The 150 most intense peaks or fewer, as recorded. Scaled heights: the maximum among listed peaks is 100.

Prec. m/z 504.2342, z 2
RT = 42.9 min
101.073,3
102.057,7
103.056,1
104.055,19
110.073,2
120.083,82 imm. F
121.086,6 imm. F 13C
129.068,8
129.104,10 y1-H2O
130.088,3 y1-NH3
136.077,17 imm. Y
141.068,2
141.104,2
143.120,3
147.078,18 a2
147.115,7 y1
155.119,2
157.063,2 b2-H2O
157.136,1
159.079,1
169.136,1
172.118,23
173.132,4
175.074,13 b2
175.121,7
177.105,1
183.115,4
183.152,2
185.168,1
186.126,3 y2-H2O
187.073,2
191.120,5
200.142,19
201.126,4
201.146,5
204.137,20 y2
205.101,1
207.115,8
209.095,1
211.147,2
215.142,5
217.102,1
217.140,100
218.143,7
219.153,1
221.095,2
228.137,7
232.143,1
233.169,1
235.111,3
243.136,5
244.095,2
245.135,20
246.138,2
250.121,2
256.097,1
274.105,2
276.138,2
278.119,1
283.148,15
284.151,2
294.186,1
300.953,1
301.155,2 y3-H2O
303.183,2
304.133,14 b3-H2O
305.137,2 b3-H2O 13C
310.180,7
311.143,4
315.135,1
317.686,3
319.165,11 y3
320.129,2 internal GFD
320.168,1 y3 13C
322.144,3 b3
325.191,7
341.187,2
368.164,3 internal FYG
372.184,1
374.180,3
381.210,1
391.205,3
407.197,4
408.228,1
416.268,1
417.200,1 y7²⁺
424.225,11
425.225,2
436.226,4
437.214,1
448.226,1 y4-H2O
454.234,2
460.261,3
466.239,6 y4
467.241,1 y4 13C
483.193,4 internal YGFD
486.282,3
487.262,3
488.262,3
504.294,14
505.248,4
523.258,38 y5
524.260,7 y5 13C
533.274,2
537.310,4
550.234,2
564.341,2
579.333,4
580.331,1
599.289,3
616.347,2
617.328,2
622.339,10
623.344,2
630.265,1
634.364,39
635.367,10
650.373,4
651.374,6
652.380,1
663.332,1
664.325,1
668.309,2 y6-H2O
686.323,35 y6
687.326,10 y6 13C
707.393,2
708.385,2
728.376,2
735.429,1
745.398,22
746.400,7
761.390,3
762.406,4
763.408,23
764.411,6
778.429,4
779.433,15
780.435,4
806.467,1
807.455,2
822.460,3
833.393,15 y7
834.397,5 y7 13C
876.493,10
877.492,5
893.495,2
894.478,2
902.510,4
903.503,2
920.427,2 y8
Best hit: SSFYGFDGK 99%
Theoretical neutral mass: 1006.4396 Da
Error: +14.1 ppm
Intensity explained: 35%
Bonds covered: 8 of 8
Protein's organism: Leuconostoc gasicomitatum
Stretches of unproven order: none
Looks chimeric with: MIEPLNYK/2 at m/z 504.27, with b2 245.135, y2 310.180, b3 374.180, y3 424.225, y4 537.310, y5 634.364, y6 763.408, y7 876.493

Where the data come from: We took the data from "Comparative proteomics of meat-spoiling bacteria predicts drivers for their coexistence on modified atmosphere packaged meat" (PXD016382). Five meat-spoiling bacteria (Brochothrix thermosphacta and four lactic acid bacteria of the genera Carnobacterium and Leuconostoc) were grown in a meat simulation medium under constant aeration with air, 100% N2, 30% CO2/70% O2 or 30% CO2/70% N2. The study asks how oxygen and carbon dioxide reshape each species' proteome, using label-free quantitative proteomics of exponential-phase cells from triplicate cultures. Recorded for this sample: material: bacterial cells; medium: meat simulation medium; time: exponential growth phase. Cleaved with trypsin. How were the spectra acquired? On Q Exactive HF-X, using HCD.